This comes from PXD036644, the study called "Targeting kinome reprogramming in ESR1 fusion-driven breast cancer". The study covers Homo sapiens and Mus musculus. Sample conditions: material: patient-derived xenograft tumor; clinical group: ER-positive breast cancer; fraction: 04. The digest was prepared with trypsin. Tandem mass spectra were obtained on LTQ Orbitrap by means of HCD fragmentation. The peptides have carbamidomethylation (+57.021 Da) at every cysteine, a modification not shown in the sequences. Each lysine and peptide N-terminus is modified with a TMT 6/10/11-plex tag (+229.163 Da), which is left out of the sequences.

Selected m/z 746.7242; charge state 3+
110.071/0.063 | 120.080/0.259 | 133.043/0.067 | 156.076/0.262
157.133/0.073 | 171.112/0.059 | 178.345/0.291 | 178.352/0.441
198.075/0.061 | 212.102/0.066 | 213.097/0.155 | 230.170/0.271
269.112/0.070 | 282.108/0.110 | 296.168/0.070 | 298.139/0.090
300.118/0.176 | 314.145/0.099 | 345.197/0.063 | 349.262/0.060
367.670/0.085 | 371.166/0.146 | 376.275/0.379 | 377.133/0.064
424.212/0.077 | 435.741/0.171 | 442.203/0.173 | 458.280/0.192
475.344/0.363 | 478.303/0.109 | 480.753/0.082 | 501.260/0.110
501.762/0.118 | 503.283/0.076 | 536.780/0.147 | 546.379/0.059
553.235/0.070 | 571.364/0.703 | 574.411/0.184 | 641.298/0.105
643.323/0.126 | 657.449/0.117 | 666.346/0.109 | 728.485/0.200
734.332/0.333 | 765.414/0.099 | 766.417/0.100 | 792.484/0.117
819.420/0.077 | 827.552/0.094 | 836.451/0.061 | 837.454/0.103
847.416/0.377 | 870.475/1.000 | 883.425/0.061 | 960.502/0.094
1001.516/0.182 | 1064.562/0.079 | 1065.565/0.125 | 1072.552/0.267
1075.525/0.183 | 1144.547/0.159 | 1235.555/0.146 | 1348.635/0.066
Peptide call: DLLPSDMAVALLEAQAGTGH [secure]
PTMs: only the fixed ones | Formula: C94[13C]4H161N24[15N]O32S | Error: -2.5 ppm | Intensity explained: 39% | Cleavages seen: 13 of 19 | Protein match: Plectin (PLEC, Q15149) | Measured neutral mass: 2237.151 Da | Peptide ends: one end was not made by the enzyme | Stretches of unproven order: P4-D6, V9-L11, L12-E13, A14-Q15
Labelled peaks: 110.071 -> imm. H, 156.076 -> y1, 213.097 -> y2, 230.170 -> cleaved tag, 282.108 -> PSD-H2O internal, 300.118 -> PSD internal, 314.145 -> y3, 345.197 -> b1, 371.166 -> y4, 442.203 -> y5, 458.280 -> b2, 553.235 -> y6-NH3, 571.364 -> b3, 641.298 -> y7, 870.475 -> b6, 883.425 -> y9, 1001.516 -> b7, 1072.552 -> b8